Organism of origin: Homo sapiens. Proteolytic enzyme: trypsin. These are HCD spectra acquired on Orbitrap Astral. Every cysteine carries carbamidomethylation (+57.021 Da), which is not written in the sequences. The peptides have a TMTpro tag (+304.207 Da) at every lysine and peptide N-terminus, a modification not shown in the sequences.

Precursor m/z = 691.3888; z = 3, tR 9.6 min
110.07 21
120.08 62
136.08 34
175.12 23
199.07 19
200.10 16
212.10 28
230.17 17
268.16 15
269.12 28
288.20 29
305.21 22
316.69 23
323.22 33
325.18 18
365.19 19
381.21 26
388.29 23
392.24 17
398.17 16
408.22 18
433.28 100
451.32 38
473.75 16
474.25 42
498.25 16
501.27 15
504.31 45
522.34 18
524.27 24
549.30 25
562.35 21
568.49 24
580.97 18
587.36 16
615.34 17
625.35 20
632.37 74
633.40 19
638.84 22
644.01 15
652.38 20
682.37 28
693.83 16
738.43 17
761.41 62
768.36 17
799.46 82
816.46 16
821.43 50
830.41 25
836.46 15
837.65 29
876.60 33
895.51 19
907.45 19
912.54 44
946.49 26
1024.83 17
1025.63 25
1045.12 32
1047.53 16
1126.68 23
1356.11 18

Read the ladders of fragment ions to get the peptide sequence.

The precursor has m/z 691.3888 and charge 3+, which gives a neutral mass of 2071.145 Da.

Here is the y series, read from the C-terminus and starting from water plus a proton (19.018):
y1 175.12: +156.10 = R
y2 288.20: +113.08 = L/I
y? 652.38: +364.18 = a gap, not read here
y? 799.46: +147.08 = F
y? 912.54: +113.08 = L/I
y? 1025.63: +113.09 = L/I
y? 1126.68: +101.05 = T
Difference between MH+ and the last y ion: 945.47 = a gap, not read here

b series, N-terminal residue first, counted from a proton (1.007):
b1 433.28: +432.27 = Q with the terminal +304.21
b2 504.31: +71.03 = A
b3 632.37: +128.06 = Q
b4 761.41: +129.04 = E
b6 946.49: +185.08 = a gap (could be A + N, or G + Q, in either order)
b7 1047.53: +101.04 = T

Combined: QAQE<185.08>TLLF<364.18>LR. These steps give only the mass of each gap. L stands for leucine or isoleucine, which have the same mass.

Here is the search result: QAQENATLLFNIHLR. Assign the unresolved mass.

NA weighs 185.080, for the gap of 185.08.
NIH weighs 364.186, for the gap of 364.18.
The whole peptide comes to 2071.150 Da, against 2071.145 measured.

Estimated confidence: confident
Labelled peaks: 110.07: Imm-H; 120.08: Imm-F; 175.12: y1; 288.20: y2; 305.21: cleaved tag; 433.28: b1; 504.31: b2; 615.34: b3-NH3; 632.37: b3; 652.38: y5; 761.41: b4; 799.46: y6; 895.51: y7-NH3; 912.54: y7; 946.49: b6; 1025.63: y8; 1047.53: b7; 1126.68: y9